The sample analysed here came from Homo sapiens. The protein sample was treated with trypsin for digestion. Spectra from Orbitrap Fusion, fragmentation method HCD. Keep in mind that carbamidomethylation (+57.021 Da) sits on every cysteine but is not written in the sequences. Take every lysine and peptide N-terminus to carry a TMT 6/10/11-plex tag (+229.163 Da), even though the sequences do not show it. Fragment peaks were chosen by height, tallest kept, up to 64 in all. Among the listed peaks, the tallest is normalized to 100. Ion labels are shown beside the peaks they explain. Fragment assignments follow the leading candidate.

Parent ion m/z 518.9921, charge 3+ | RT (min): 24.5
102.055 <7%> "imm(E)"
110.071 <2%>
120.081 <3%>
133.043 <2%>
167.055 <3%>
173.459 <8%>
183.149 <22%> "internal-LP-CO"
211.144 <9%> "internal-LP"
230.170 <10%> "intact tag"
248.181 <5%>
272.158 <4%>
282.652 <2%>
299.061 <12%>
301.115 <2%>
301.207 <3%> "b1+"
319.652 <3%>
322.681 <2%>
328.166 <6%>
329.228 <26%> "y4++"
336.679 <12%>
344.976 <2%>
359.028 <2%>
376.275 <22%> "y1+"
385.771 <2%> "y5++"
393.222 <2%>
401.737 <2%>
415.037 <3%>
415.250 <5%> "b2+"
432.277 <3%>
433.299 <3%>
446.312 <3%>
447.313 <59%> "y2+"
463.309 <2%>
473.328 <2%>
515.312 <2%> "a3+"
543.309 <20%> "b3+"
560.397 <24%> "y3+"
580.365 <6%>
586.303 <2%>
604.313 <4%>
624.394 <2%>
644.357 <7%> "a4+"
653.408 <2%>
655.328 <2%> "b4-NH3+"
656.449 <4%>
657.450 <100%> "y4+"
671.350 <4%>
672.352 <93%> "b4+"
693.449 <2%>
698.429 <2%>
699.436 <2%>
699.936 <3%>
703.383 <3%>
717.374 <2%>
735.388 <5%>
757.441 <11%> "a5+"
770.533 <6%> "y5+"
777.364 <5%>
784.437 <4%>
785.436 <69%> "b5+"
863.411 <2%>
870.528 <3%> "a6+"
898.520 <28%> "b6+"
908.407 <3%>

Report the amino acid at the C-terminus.
K, lysine.

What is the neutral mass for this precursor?
1553.954 Da [(m/z − 1.00728) × 3].

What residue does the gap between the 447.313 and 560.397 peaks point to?
Here the gap is 113.084, a match for leucine or isoleucine (L/I) with its residue mass of 113.084.

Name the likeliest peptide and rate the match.
ANQEILPIAK - 99%

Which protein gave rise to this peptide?
Sodium/potassium-transporting ATPase subunit alpha-4 (ATP1A4, Q13733), residues 443 to 452.

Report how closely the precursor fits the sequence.
The mass error is -0.1 ppm, as the calculated m/z is 518.9922.

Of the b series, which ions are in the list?
b1, b2, b3, b4, b5 and b6.

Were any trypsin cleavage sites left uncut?
The peptide contains none.